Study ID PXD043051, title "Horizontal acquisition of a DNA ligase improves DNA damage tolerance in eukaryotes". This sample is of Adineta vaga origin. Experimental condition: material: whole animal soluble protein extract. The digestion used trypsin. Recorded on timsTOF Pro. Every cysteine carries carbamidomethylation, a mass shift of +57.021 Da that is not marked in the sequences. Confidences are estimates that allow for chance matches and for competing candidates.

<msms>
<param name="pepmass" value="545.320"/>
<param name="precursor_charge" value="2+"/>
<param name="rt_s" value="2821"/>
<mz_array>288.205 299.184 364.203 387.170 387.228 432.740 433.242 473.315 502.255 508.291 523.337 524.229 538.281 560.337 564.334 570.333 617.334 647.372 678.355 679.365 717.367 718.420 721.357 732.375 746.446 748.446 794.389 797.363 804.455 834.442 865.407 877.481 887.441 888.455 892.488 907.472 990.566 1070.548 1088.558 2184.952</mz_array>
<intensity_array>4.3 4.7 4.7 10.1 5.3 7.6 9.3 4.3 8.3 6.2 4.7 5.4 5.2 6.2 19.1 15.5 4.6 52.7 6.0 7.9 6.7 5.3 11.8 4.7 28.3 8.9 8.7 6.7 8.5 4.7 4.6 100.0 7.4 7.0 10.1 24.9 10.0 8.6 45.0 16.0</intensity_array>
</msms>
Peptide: VIMVSSVLNK
Certainty: confident, 99%
Next best: none close
Modifications: none | Explained intensity: 39% | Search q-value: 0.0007 | Residues the ladder does not order: V7-K10
Identified fragments: 560.337 is y5 | 617.334 is b6 | 647.372 is y6 | 746.446 is y7 | 877.481 is y8 | 990.566 is y9